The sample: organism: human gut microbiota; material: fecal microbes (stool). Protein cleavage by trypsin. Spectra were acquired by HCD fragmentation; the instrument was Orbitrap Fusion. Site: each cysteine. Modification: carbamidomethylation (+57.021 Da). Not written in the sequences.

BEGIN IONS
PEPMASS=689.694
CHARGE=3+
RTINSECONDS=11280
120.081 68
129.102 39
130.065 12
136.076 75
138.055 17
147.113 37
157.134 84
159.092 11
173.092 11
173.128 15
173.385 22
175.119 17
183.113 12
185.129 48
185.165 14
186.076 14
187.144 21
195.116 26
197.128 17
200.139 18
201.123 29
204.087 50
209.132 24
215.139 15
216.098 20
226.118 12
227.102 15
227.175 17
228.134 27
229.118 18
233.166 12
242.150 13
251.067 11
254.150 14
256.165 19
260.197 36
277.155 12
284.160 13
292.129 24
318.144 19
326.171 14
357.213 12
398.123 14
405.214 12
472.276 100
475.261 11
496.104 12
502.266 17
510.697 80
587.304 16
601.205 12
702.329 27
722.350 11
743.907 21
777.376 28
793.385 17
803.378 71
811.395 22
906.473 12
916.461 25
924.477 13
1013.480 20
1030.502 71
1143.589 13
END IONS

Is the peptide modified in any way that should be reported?
None to report.

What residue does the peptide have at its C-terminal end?
K, that is, lysine.

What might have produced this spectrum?
ALATYYQLINLTDDPDLK, 99%

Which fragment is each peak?
- 129.102: y1-H2O
- 136.076: immonium Y
- 147.113: y1
- 157.134: a2
- 173.092: int(AT)
- 185.129: b2
- 187.144: int(LT-CO)
- 197.128: int(LT-H2O)
- 200.139: int(IN-CO)
- 201.123: int(DL-CO)
- 215.139: int(LT)
- 227.175: int(LI)
- 228.134: int(IN)
- 229.118: int(DL)
- 242.150: int(QL)
- 256.165: b3
- 260.197: y2
- 292.129: int(YQ)
- 326.171: int(PDL)
- 357.213: b4
- 405.214: int(YQL)
- 472.276: y4
- 502.266: b5-H2O
- 587.304: y5
- 702.329: y6
- 793.385: b7-H2O
- 803.378: y7
- 811.395: b7
- 916.461: y8
- 924.477: b8
- 1013.480: y9-NH3
- 1030.502: y9
- 1143.589: y10

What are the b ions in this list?
b2, b3, b4, b7 and b8.

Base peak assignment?
That's y4 at m/z 472.276, in other words the last 4 residues (PDLK), charge 1+.

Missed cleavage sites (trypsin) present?
No, none.

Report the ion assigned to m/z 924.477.
The annotation at m/z 924.477 is b8, which stands for the first 8 residues (ALATYYQL), charge 1+.